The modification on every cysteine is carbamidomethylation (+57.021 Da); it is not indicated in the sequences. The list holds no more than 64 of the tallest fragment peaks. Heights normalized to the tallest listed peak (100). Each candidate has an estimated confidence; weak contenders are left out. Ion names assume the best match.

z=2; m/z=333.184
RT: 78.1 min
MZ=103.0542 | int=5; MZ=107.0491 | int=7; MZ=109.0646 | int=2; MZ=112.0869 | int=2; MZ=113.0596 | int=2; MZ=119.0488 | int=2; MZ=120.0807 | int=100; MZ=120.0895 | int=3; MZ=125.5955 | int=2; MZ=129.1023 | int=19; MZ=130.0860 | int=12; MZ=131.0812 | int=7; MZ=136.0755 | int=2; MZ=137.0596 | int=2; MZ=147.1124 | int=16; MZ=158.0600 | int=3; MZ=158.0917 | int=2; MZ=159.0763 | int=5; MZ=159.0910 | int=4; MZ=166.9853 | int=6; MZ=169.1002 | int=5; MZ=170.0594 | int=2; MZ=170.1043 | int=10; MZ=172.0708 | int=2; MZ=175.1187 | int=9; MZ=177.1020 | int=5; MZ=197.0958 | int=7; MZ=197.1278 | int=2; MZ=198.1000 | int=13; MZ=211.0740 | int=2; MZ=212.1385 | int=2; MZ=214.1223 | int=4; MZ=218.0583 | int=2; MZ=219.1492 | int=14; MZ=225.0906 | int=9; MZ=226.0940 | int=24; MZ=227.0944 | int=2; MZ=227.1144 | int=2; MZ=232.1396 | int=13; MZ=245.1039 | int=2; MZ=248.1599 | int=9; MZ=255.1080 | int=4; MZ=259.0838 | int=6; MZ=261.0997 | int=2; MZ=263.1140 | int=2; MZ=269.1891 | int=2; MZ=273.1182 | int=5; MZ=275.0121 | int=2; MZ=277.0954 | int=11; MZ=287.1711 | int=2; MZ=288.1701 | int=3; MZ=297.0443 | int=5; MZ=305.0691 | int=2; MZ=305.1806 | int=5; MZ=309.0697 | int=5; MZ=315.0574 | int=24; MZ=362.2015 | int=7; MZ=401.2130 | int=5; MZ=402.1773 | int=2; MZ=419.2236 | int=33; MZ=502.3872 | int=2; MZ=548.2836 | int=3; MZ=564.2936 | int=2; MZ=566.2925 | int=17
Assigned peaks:
  120.0807 F immonium
  129.1023 y1-H2O
  130.0860 y1-NH3
  131.0812 int GT-CO
  147.1124 y1
  159.0763 int GT
  172.0708 int GGG
  219.1492 a2
  248.1599 y2
  273.1182 int GGGT
  287.1711 y3-H2O
  305.1806 y3
  362.2015 y4
  401.2130 y5-H2O
  419.2236 y5
  548.2836 y6-H2O
  566.2925 y6
Best match: VFGGGTK
Confidence in the match: 99%
Modified residues: none | Calculated mass: 664.3544 Da | Cleavages seen: 6 of 6 | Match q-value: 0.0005 | Precursor neutral mass: 664.353 Da | Specificity: one end was not made by the enzyme

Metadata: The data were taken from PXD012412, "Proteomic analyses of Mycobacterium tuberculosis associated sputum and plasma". Species in the dataset: Mycobacterium tuberculosis and Homo sapiens. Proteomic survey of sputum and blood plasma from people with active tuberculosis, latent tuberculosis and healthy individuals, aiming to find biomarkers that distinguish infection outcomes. Sample conditions: extract: FASP tryptic digest. Proteins were cut into peptides with trypsin. The fragmentation method was HCD, and the measurements were made on Q Exactive.